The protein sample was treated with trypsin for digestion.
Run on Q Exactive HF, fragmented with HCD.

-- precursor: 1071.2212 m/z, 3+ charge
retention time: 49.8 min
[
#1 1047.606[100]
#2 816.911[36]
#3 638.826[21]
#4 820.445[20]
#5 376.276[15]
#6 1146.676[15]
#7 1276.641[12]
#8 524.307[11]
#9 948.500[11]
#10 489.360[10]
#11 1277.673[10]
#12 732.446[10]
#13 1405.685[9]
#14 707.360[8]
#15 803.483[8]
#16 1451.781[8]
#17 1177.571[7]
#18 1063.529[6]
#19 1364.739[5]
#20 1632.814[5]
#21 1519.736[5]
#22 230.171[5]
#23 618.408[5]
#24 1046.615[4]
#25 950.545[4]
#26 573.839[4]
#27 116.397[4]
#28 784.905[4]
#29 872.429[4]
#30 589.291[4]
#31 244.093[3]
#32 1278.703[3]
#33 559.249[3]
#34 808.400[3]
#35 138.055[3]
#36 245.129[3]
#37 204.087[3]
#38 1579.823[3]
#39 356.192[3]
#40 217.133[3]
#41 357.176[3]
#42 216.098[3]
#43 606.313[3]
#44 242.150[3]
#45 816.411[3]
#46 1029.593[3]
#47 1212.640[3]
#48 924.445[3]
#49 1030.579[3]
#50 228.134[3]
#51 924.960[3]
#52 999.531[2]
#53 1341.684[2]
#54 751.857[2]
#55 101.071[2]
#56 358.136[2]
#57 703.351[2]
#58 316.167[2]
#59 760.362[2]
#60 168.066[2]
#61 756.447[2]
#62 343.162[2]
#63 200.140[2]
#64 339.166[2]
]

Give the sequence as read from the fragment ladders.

At charge 3+, a precursor m/z of 1071.2212 gives a neutral mass of 3210.642 Da.

Reading from the C-terminal end, the y series starts at water plus a proton (19.018):
y1 376.276: +357.258 = K(+229.16)
y2 489.360: +113.084 = L/I
y3 618.408: +129.048 = E
y4 732.446: +114.038 = N
y5 803.483: +71.037 = A
y6 950.545: +147.062 = F
y7 1047.606: +97.061 = P
y8 1146.676: +99.070 = V
y10 1364.739: +218.063 = a gap that could be A + M(+15.99), or M + S
y11 1451.781: +87.042 = S
y12 1579.823: +128.042 = Q
From the final y ion to the full peptide (MH+): 1631.83 = an unresolved gap

b ladder, read from the N-terminal end, beginning with a proton (1.007):
b 606.313: +605.306 = an unresolved gap
b 707.360: +101.047 = T
b 820.445: +113.085 = L/I
b 948.500: +128.055 = Q
b 1063.529: +115.029 = D
b 1177.571: +114.042 = N
b 1276.641: +99.070 = V
b 1405.685: +129.044 = E
b 1519.736: +114.051 = N
b 1632.814: +113.078 = L/I

Partial sequence: [605.306]TLQDNVENLQS[218.063]VPFANELK(tmt). Any L could be I.

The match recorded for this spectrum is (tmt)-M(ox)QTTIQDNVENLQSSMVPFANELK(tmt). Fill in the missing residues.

Gap 605.306 -> (tmt)-M(ox)QT (605.305)
Gap 218.063 -> SM (218.073)
The peptide's calculated mass is 3210.631 Da.

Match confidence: 0.99
Annotated peaks:
101.071,Q immonium
200.140,int NL-CO
216.098,int QS
217.133,int PF-CO
228.134,int NL
230.171,whole tag
242.150,int IQ
244.093,int QD
245.129,int PF
316.167,int PFA
343.162,int NVE
356.192,int NLQ
357.176,int IQD
358.136,int QDN
376.276,y1
489.360,y2
524.307,y7(2+)
559.249,int PFANE
573.839,y8(2+)
589.291,b3-NH3
606.313,b3
618.408,y3
707.360,b4
732.446,y4
756.447,b5-CH4SO
803.483,y5
820.445,b5
948.500,b6
950.545,y6
999.531,b7-CH4SO
1029.593,y7-H2O
1030.579,y7-NH3
1047.606,y7
1063.529,b7
1146.676,y8
1177.571,b8
1212.640,b9-CH4SO
1276.641,b9
1341.684,b10-CH4SO
1364.739,y10
1405.685,b10
1451.781,y11
1519.736,b11
1579.823,y12
1632.814,b12